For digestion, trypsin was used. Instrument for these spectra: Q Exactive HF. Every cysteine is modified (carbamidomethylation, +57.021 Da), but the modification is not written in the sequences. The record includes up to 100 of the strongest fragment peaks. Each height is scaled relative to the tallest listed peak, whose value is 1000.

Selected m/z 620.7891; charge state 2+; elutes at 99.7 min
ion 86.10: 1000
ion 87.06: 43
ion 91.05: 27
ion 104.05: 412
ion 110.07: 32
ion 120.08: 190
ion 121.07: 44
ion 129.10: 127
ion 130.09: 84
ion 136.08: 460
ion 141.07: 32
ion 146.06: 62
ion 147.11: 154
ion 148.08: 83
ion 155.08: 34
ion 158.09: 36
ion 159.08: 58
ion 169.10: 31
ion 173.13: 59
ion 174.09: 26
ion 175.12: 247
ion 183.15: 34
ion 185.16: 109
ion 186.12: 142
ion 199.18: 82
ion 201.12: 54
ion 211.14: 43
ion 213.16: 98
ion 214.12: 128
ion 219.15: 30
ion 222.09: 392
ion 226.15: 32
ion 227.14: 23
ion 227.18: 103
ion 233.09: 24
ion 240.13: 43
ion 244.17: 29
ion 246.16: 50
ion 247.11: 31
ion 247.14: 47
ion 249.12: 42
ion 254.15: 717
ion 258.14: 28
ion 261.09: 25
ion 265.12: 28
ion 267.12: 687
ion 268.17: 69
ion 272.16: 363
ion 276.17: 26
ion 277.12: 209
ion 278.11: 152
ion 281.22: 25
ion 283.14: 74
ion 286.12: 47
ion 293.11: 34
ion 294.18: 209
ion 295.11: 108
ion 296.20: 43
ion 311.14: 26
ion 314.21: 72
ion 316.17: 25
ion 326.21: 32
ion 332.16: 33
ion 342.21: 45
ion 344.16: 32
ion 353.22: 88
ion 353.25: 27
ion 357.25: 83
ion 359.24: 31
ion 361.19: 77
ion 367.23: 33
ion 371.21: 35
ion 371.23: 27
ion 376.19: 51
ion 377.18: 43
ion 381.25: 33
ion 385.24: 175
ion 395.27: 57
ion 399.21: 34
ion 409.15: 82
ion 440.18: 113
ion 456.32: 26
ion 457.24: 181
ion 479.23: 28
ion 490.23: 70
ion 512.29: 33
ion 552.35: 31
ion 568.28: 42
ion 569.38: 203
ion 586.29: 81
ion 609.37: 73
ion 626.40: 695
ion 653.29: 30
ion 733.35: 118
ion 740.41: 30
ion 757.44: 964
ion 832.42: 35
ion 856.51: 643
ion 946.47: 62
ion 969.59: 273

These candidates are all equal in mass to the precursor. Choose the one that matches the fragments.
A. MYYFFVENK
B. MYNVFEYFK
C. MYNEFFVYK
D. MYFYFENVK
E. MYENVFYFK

Answer: B
The matched b and y ions number 3 for A, 9 for B, 5 for C, 3 for D and 5 for E.

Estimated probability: 0.99
Peak assignments: {"y1": 147.11, "y2": 294.18, "y3": 457.24, "y4": 586.29, "y5": 733.35, "y6": 832.42, "y7": 946.47, "b2": 295.11, "b3": 409.15, "y1-H2O": 129.10, "y1-NH3": 130.09, "y2-H2O": 276.17, "y4-H2O": 568.28, "a2": 267.12, "internal NVF": 361.19, "internal VFE": 376.19, "internal YNV": 377.18, "internal FEY": 440.18, "internal NVFE": 490.23, "immonium N": 87.06, "immonium M": 104.05, "immonium F": 120.08, "immonium Y": 136.08}
Further peaks fit a co-eluting peptide: ASILVMGPLLAR/2 at m/z 620.88, with b2 159.08, y1 175.12, y2 246.16, b3 272.16, y3 359.24, b4 385.24, y5 569.38, y6 626.40, y7 757.44, y8 856.51, y9 969.59